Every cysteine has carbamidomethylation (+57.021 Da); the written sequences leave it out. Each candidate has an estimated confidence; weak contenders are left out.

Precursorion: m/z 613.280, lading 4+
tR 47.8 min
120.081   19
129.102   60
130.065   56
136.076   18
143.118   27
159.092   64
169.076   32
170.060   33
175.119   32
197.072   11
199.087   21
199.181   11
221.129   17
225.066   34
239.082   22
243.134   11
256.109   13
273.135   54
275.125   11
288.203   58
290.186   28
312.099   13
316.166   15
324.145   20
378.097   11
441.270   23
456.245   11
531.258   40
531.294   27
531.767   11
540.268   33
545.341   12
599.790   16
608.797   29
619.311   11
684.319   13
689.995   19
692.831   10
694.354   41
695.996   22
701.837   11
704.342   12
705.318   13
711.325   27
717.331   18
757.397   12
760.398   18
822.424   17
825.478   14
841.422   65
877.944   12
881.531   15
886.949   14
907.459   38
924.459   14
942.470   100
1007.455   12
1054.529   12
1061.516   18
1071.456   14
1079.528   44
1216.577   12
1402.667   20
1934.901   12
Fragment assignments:
| m/z | ion |
|---|---|
| 175.119 | y1 |
| 288.203 | y2 |
| 531.294 | y4 |
| 694.354 | y5 |
| 841.422 | y6 |
| 942.470 | y7 |
| 1079.528 | y8 |
| 540.268 | y8^2 |
| 1216.577 | y9 |
| 608.797 | y9^2 |
| 1402.667 | y10 |
| 701.837 | y10^2 |
| 822.424 | y12^2 |
| 886.949 | y13^2 |
| 717.331 | y16^3 |
| 924.459 | y7-H2O |
| 1061.516 | y8-H2O |
| 531.258 | y8-H2O^2 |
| 599.790 | y9-H2O^2 |
| 692.831 | y10-H2O^2 |
| 877.944 | y13-H2O^2 |
| 273.135 | a2 |
| 243.134 | int(EL) |
| 275.125 | int(HH) |
| 324.145 | int(WH) |
| 378.097 | int(DDM(ox)) |
| 120.081 | imm(F) |
| 136.076 | imm(Y) |
| 159.092 | imm(W) |
Suggested sequence: NWDDM(ox)EKIWHHTFYNELR - 99%
Modifications: oxidation on M5
Elemental formula: C111H152N30O32S
Monoisotopic mass: 2449.0910 Da
Intensity explained: 54%
Observed mass: 2449.091 Da

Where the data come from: Sample: Homo sapiens. Sample conditions: clinical group: histologically normal; time: adult; material: natural killer cells; extract: basic reversed-phase peptide fractionation; method: basic reversed-phase fractionation, LTQ Orbitrap Elite; fraction: 27. The experiment used HCD for fragmentation.